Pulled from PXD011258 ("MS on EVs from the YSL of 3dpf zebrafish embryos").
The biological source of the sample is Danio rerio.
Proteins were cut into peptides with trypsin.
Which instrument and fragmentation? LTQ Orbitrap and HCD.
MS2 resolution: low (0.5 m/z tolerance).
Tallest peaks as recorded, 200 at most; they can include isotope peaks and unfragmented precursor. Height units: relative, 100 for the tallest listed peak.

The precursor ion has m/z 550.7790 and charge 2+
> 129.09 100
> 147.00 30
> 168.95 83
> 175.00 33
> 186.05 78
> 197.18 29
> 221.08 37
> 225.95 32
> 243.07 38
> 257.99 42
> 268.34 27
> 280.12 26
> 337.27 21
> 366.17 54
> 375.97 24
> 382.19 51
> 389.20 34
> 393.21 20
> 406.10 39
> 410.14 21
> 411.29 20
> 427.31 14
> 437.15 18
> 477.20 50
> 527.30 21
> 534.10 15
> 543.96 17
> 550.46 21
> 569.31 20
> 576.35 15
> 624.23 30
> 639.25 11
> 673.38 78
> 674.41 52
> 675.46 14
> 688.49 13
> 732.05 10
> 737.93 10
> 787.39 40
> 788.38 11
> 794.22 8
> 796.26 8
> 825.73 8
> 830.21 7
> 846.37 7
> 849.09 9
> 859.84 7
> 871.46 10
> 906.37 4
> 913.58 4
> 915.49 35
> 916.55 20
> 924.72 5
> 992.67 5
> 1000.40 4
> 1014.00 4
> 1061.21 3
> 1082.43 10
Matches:
1. GQGANPVAMQK (0.99)
Modifications: none; Elemental formula: C45H77N15O15S; Calculated mass: 1099.5444 Da; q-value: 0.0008; Organism: Danio rerio; Observed mass: 1099.543 Da; Residues whose order the peaks leave open: G1-Q2, M9-Q10
Explained peaks:
m/z 129.09: y1-H2O
m/z 147.00: y1
m/z 168.95: b2-NH3
m/z 186.05: b2
m/z 225.95: b3-NH3
m/z 243.07: b3
m/z 337.27: y6++
m/z 406.10: y3
m/z 410.14: b5-H2O
m/z 477.20: y4
m/z 576.35: y5
m/z 624.23: b7
m/z 673.38: y6
m/z 787.39: y7
m/z 788.38: y7 13C
m/z 915.49: y9
m/z 916.55: y9 13C